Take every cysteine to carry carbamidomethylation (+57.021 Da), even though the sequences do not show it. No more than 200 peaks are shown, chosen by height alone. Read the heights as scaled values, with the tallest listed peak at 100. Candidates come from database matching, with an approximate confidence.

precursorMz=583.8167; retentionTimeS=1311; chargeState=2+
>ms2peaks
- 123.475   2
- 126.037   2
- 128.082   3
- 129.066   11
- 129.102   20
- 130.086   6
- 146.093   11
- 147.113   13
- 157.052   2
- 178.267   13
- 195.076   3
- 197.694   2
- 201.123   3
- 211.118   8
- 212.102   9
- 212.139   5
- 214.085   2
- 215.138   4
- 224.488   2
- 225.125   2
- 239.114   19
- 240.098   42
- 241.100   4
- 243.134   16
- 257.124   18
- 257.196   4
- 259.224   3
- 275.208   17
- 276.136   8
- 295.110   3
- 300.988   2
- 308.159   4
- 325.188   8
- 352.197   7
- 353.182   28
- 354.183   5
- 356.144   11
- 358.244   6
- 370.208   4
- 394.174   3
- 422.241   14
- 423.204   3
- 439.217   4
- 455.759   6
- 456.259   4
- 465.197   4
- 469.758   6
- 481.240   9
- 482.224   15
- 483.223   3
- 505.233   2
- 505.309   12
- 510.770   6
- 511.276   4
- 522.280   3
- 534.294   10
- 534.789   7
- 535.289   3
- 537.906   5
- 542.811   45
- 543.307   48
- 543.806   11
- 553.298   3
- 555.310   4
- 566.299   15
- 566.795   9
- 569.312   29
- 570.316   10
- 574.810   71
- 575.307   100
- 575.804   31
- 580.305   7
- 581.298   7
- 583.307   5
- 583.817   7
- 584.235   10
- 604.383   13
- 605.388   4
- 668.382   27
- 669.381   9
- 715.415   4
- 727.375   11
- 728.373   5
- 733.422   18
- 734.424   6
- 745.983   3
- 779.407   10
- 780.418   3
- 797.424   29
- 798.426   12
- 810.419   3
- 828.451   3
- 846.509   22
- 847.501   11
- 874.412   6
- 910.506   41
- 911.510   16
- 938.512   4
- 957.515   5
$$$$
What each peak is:
147.113 → y1
275.208 → y2
422.241 → y3
569.312 → y4
668.382 → y5
797.424 → y6
910.506 → y7
455.759 → y7++
257.124 → b2
370.208 → b3
510.770 → b8++
129.102 → y1-H2O
130.086 → y1-NH3
257.196 → y2-H2O
358.244 → y3-CH4SO
505.309 → y4-CH4SO
604.383 → y5-CH4SO
733.422 → y6-CH4SO
779.407 → y6-H2O
846.509 → y7-CH4SO
239.114 → b2-H2O
240.098 → b2-NH3
352.197 → b3-H2O
353.182 → b3-NH3
481.240 → b4-H2O
482.224 → b4-NH3
580.305 → b5-H2O
581.298 → b5-NH3
727.375 → b6-H2O
874.412 → b7-H2O
574.810 → p-H2O++
575.307 → p-NH3++
583.817 → p++
215.138 → internal-LE-CO
225.125 → internal-LE-H2O
243.134 → internal-LE
276.136 → internal-M(ox)K
295.110 → internal-FM(ox)
423.204 → internal-FM(ox)K
241.100 → b2-NH3 13C
354.183 → b3-NH3 13C
456.259 → y7++ 13C
483.223 → b4-NH3 13C
511.276 → b8++ 13C
570.316 → y4 13C
575.804 → p-NH3++ 13C
605.388 → y5-CH4SO 13C
669.381 → y5 13C
728.373 → b6-H2O 13C
734.424 → y6-CH4SO 13C
798.426 → y6 13C
911.510 → y7 13C
Suggested sequence: QQLEVFM(ox)KK (confidence 0.99)
Mods: oxidation on M7
Chemical formula: C52H87N13O15S
Precursor error: +2.0 ppm
Share of listed intensity explained: 70%
Backbone bonds with an ion: 7 of 8
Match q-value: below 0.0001
Observed mass: 1165.619 Da
Residues whose order the peaks leave open: none

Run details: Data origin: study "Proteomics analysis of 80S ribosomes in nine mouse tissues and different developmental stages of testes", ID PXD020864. The material is from Mus musculus. Experimental condition: material: liver; time: adult; extract: 80S ribosome (monosome) proteins. The protease used was trypsin. Recorded with HCD fragmentation (instrument: Orbitrap Fusion Lumos).